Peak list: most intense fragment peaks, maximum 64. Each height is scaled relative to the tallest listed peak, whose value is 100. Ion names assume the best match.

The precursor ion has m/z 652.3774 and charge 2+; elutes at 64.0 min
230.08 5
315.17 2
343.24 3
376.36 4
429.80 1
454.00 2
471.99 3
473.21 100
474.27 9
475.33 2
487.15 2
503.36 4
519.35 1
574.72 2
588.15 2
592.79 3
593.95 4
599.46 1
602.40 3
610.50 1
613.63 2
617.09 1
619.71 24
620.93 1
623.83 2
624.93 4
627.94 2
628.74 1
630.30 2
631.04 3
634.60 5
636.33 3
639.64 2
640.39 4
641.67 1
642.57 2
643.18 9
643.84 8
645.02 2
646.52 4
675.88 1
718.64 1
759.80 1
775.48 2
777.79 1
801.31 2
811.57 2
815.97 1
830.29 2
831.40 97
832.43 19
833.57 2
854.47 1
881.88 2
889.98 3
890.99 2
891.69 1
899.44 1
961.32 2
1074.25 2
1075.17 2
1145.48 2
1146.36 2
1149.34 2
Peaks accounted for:
y1 +K[TMT6plex]: 376.36
y2 +P: 473.21
b1 +[TMT6plex]-L: 343.24
b2 +C[Carbamidomethyl]: 503.36
b3 +V: 602.40
b5 +ND: 831.40
a1: 315.17
p-H2O^2: 643.18
y2 isotope: 474.27
b5 isotope: 832.43
Assignment: [TMT6plex]-LC[Carbamidomethyl]VNDPK[TMT6plex] (prob. 0.90)
Modified residues: a TMT 6/10/11-plex tag on the N-terminus, carbamidomethylation on C2 and a TMT 6/10/11-plex tag on K7 | Calculated monoisotopic mass: 1302.7372 Da | Precursor error: +2.4 ppm | Cleavages seen: 5 of 6 | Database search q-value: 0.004 | Protein: Plexin-A1 (Plxna1, P70206) | Position in protein: 283-289 | Species: Mus musculus | Stretches of unproven order: N4-D5

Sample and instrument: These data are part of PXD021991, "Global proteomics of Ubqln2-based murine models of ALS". Species listed for the study: Homo sapiens and Mus musculus. The sample: material: hippocampus; tmt channels: Ubqln2 knockout and wild type littermates mixed; method: TMT10-plex SPS-MS3, Orbitrap Fusion; fraction: 9. Digestion of the proteins employed trypsin. Fragmentation technique: CID. Fragment m/z values are accurate only to about 0.5.